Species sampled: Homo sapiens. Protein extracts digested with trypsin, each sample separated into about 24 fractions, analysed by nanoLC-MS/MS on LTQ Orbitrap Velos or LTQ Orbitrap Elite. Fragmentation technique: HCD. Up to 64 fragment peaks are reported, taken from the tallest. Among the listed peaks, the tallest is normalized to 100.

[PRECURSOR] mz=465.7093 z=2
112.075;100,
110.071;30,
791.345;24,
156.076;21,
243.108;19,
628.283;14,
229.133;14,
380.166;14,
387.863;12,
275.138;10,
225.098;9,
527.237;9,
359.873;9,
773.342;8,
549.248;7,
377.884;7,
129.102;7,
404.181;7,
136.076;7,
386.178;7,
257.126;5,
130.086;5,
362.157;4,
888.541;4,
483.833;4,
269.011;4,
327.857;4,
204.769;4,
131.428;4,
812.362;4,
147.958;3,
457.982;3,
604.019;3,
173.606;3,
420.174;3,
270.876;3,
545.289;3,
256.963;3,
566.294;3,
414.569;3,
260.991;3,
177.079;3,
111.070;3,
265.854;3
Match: (ac)-PYTFHSH
Reliability: 99%
PTMs: acetylation on the N-terminus; Formula: C44H55N11O12; Share of listed intensity explained: 67%; Bonds covered: 6 of 6; Protein: Ceruloplasmin (CP, P00450); Position in protein: 116-122; Taxon: Homo sapiens; Precursor neutral mass: 929.404 Da; Order taken from the database: none
Peak assignments: 110.071 H immonium, 112.075 a1, 136.076 Y immonium, 156.076 y1, 225.098 y2-H2O, 243.108 y2, 275.138 a2, 362.157 y3-H2O, 380.166 y3, 404.181 b3, 527.237 y4, 549.248 int. YTFH, 628.283 y5, 773.342 y6-H2O, 791.345 y6